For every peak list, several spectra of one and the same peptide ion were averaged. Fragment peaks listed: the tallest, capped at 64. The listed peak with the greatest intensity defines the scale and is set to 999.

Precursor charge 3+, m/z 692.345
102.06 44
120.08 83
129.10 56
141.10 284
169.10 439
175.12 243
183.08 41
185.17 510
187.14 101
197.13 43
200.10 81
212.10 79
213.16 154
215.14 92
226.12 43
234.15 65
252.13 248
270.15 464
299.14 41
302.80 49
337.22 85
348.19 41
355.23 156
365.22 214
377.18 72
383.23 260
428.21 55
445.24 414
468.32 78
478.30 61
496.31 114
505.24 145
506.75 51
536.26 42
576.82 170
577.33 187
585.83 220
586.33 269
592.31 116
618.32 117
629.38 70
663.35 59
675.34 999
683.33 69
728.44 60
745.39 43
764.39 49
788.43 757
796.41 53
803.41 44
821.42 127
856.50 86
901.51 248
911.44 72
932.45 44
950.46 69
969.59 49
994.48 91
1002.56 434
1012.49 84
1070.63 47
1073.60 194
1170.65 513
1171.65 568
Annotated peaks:
- 234.15: y2
- 348.19: y3
- 445.24: y4
- 592.31: y5
- 663.35: y6
- 764.39: y7
- 821.42: y8
- 950.46: y9
- 200.10: b2
- 536.26: b5
- 683.33: b6
- 796.41: b7
- 911.44: b8
- 1012.49: b9
- 506.75: b9 2+
- 129.10: y1-H2O
- 428.21: y4-NH3
- 803.41: y8-H2O
- 932.45: y9-H2O
- 183.08: b2-NH3
- 994.48: b9-H2O
- 102.06: Imm-E
- 120.08: Imm-F
ID: AQAQHFIDTLEGTAFPNSK - 0.99
Modified residues: none; Elemental formula: C92H139N25O30; Share of listed intensity explained: 17%; Backbone bonds with an ion: 14 of 18; Order not shown by the fragments: A1-Q2, A3-H5, S18-K19

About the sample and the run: The biological source of the sample is Escherichia coli. Which fragmentation method? HCD.